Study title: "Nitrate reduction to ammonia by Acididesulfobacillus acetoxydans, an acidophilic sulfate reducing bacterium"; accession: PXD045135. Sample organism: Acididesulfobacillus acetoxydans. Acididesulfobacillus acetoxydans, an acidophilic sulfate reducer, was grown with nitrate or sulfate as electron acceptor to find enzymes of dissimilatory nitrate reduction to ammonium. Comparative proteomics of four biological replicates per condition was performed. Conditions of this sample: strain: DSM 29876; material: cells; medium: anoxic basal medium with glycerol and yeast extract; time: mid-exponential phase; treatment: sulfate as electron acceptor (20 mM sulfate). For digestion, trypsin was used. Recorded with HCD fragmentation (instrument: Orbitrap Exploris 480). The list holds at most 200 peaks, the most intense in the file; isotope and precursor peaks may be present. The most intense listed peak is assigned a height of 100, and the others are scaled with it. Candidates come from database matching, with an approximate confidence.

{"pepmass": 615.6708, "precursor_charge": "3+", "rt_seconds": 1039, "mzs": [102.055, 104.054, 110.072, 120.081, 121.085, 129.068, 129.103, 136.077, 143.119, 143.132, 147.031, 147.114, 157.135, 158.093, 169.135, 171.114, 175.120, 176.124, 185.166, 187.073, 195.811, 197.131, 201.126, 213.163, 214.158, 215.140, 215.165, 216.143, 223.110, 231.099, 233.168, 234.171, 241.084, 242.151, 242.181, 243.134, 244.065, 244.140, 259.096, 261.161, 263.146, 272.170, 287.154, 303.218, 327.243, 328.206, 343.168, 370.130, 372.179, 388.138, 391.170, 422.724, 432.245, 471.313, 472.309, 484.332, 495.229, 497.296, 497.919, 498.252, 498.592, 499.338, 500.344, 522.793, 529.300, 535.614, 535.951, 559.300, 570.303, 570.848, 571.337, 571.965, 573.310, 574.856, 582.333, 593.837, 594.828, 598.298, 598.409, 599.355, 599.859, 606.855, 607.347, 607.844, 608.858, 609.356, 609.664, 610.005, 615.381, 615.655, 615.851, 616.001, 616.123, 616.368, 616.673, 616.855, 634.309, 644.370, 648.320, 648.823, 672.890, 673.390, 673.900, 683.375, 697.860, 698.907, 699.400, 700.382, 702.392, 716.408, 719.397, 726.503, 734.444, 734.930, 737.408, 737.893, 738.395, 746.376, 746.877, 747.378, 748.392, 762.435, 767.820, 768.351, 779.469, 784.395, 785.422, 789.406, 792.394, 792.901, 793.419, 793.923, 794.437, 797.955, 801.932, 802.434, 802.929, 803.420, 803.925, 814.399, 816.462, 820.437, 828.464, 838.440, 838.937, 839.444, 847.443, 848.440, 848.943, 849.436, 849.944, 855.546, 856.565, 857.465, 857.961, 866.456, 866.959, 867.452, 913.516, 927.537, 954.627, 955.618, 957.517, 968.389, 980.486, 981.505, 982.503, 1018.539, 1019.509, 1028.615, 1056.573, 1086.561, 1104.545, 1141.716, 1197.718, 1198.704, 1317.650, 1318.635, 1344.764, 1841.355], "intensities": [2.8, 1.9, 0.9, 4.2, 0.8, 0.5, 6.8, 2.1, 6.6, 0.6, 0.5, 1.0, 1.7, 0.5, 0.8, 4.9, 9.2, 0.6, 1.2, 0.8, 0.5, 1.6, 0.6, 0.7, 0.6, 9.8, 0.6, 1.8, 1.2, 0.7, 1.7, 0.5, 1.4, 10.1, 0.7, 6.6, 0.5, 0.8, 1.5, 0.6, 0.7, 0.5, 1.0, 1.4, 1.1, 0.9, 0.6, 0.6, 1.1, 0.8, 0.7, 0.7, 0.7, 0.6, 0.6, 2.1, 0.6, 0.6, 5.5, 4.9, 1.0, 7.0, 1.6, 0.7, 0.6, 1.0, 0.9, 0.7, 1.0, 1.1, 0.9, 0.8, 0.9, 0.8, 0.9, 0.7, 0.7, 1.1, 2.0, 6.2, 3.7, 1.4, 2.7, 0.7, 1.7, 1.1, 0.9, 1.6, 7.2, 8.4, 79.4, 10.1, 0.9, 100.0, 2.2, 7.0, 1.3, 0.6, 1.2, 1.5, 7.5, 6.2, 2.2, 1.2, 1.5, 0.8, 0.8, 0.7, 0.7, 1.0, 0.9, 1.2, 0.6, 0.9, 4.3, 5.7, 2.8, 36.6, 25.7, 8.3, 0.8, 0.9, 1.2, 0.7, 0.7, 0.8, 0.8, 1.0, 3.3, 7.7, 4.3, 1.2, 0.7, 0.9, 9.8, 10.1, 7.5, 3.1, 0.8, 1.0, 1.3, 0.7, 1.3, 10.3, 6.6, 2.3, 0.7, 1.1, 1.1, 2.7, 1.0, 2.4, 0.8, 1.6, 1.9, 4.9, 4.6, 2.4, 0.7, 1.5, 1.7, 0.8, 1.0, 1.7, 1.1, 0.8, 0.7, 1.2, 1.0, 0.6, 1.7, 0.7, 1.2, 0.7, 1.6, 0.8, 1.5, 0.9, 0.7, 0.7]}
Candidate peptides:
* LEEEFGGEVEKVPVKR (confidence 0.99)
Molecular formula: C82H133N21O27
Monoisotopic mass: 1843.9680 Da
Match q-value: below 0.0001
Protein: PrkA serine protein kinase C-terminal domain (DEACI_1900, A0A8S0XBH5)
Protein positions: 174-189
Taxon: Acididesulfobacillus acetoxydans
Neutral mass: 1843.991 Da
Order not fixed by the main ion series: G7-E8, P13-V14
Peak annotations:
- E immonium, 102.055
- F immonium, 120.081
- F immonium+i, 121.085
- y(1)-17, 158.093
- y(1), 175.120
- y(1)+i, 176.124
- a(2), 215.140
- a(2)+i, 216.143
- b(2), 243.134
- y(2), 303.218
- b(3), 372.179
- EEE internal, 388.138
- y(4), 499.338
- y(4)+i, 500.344
- y(10)^2, 570.848
- y(5), 598.409
- y(11)^2, 599.355
- y(11)^2+i, 599.859
- prec-18^3, 609.664
- y(12)^2, 672.890
- y(12)^2+i, 673.390
- y(6), 726.503
- y(13)^2, 737.408
- y(14)-17^2, 793.419
- y(14)-17^2+i, 793.923
- y(14)^2, 801.932
- y(14)^2+i, 802.434
- y(14)^2+2i, 802.929
- y(7), 855.546
- y(15)^2, 866.456
- y(15)^2+i, 866.959
- y(8), 954.627
- y(12), 1344.764